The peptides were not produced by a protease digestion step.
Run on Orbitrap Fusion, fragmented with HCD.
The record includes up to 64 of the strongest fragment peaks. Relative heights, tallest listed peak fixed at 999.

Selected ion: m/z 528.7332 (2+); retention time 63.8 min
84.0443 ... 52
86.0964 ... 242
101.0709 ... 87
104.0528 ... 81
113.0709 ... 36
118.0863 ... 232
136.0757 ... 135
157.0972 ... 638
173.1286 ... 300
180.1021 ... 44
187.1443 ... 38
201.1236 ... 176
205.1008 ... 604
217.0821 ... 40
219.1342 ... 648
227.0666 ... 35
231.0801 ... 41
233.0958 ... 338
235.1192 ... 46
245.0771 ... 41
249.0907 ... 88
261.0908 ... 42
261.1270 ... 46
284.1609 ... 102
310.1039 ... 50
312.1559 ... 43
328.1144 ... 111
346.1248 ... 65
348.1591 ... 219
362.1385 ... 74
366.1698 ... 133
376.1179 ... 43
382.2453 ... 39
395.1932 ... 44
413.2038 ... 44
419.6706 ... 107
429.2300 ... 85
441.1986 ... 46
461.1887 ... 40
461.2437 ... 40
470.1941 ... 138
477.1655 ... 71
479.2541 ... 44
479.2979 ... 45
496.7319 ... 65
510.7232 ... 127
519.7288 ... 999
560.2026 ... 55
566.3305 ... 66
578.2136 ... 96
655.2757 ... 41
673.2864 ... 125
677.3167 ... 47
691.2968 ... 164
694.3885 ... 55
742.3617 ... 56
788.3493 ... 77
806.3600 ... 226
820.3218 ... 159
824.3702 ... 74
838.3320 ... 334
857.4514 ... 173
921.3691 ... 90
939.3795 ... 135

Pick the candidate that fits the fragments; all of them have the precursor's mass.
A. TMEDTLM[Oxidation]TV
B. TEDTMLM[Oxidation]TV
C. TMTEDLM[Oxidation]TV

Choose A, TMEDTLM[Oxidation]TV. Ion matches (b and y): 12 for A, 9 for B and 10 for C.

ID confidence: 99%
Explained peaks:
ion	m/z
Imm-E-H2O	84.0443
Imm-L/I	86.0964
Imm-M	104.0528
y1	118.0863
y2-H2O	201.1236
a2	205.1008
internal DT	217.0821
y2	219.1342
internal ED-H2O	227.0666
internal M[Oxidation]T-H2O	231.0801
b2	233.0958
internal ED	245.0771
internal M[Oxidation]T	249.0907
internal ME	261.0908
internal LM[Oxidation]	261.1270
internal EDT-H2O	328.1144
internal EDT	346.1248
y3-H2O	348.1591
b3	362.1385
y3	366.1698
internal MED	376.1179
y4-H2O	461.2437
b4	477.1655
y4	479.2541
precursor-CH4SO 2+	496.7319
precursor-H2O 2+	519.7288
b5-H2O	560.2026
b5	578.2136
b6-H2O	673.2864
y6-H2O	677.3167
b6	691.2968
y7-H2O	806.3600
b7-H2O	820.3218
y7	824.3702
b7	838.3320
b8-H2O	921.3691
b8	939.3795
Probably mixed in: SLYQSPHLL, charge 2, m/z 529.29; its peaks: y3 382.2453, y4 479.2979, y5 566.3305, y6 694.3885, y7 857.4514